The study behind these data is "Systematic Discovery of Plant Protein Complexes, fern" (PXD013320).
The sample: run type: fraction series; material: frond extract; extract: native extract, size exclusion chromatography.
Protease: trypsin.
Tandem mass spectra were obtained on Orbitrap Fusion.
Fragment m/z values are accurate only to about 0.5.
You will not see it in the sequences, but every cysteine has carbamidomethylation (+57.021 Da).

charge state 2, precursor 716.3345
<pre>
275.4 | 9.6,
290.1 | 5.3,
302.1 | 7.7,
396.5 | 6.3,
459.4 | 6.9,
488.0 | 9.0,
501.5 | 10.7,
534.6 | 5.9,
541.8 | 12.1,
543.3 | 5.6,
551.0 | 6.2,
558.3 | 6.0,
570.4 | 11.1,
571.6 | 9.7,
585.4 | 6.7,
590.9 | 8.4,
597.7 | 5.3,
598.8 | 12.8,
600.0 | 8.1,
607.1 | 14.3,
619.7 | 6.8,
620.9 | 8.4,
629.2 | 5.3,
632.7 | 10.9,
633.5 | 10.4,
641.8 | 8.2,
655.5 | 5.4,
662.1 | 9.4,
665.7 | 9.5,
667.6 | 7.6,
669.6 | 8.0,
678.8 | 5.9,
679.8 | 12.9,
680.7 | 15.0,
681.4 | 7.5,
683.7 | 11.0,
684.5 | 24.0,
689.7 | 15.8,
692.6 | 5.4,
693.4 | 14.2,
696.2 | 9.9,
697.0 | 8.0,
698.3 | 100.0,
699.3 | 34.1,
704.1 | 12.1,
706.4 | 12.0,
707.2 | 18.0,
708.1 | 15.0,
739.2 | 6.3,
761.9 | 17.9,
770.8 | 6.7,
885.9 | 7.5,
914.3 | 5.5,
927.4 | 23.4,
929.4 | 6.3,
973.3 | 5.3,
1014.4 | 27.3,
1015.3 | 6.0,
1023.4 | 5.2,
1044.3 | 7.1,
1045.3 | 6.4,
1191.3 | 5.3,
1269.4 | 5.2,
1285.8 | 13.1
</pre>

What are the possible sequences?
AFAQSSM[+15.9949]SM[+15.9949]ALQK (very high, 99%)

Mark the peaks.
- y2, 275.4
- y4, 459.4
- y6, 693.4
- y8, 927.4
- y9, 1014.4
- b3, 290.1
- b7, 739.2
- b9, 973.3
- b10, 1044.3
- b12, 1285.8
- precursor-H2O^2+, 707.2
- y9 isotope, 1015.3